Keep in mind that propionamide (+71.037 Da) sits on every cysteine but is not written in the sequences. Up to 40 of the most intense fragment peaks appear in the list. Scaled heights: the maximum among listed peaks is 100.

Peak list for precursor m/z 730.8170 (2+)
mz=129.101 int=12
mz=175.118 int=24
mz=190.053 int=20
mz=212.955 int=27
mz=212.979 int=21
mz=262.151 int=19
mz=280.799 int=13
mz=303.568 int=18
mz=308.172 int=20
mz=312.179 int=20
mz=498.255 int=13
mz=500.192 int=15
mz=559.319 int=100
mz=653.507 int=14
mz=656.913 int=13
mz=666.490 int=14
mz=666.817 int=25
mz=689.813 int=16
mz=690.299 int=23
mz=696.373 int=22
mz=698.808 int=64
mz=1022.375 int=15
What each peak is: 175.118 (y1), 262.151 (y2), 559.319 (y5), 696.373 (y6), 498.255 (y9^2), 190.053 (b1), 500.192 (b8^2)
Best hit: [+42.0106]-M[+15.9949]EM[+15.9949]GNQHPSISR 99%
Mods: acetylation on the N-terminus, oxidation on M1 and oxidation on M3; Formula: C57H93N19O22S2; Mass error: +0.7 ppm; Matched intensity: 40%; Cleavages seen: 7 of 11; Protein: BAG family molecular chaperone regulator 5 (BAG5, Q2TA08); Protein positions: 1-12

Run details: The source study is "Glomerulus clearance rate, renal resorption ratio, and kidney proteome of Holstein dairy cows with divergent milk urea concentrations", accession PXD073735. The sample material stems from Bos taurus. Sample details: strain: German Holstein; material: kidney cortex and medulla; medium: total mixed ration, 15% crude protein. The digesting enzyme was trypsin. Acquisition was done on Q Exactive HF.